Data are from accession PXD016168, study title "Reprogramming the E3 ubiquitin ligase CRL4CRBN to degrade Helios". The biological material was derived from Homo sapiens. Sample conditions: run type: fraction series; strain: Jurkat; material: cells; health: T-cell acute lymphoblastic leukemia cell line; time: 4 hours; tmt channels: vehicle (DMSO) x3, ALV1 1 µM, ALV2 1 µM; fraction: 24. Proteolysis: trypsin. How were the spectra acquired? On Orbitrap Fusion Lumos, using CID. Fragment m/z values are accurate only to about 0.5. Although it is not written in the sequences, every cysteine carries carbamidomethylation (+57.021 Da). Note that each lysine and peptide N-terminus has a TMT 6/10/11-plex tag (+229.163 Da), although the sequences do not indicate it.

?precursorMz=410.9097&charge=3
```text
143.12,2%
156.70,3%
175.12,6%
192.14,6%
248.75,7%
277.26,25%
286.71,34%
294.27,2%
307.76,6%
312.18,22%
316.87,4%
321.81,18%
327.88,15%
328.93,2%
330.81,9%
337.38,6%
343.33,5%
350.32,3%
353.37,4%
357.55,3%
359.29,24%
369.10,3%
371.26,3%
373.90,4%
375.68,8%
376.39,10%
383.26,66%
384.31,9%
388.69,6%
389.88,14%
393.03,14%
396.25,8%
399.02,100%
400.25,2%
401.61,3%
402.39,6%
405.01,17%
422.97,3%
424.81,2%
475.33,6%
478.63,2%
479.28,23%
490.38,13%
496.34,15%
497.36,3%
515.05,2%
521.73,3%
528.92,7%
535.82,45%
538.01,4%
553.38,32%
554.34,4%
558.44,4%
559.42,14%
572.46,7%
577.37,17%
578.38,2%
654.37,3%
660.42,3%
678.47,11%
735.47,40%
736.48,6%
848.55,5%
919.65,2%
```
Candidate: LFSTGLAHR - 99%
Modifications: only the fixed ones
Theoretical neutral mass: 1229.7083 Da
Bond coverage: 8 of 8
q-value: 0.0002
From protein: ATP-dependent RNA helicase DDX51 (DDX51, Q8N8A6)
Species: Homo sapiens
Order taken from the database: none
Peak assignments: y1 (175.12), y2 (312.18), y3 (383.26), y3(2+) (192.14), y4 (496.34), y4(2+) (248.75), y5 (553.38), y5(2+) (277.26), y6 (654.37), y6(2+) (327.88), y7(2+) (371.26), b1 (343.33), b2 (490.38), b3 (577.37), b4 (678.47), b5 (735.47), b6 (848.55), b6(2+) (424.81), b7 (919.65), b8(2+) (528.92), y4-17 (479.28), b3-18 (559.42), b4-18 (660.42), b4-18(2+) (330.81), b5-18(2+) (359.29), p-18(3+) (405.01), y3 isotope (384.31), y4 isotope (497.36), y5 isotope (554.34), b3 isotope (578.38), b5 isotope (736.48)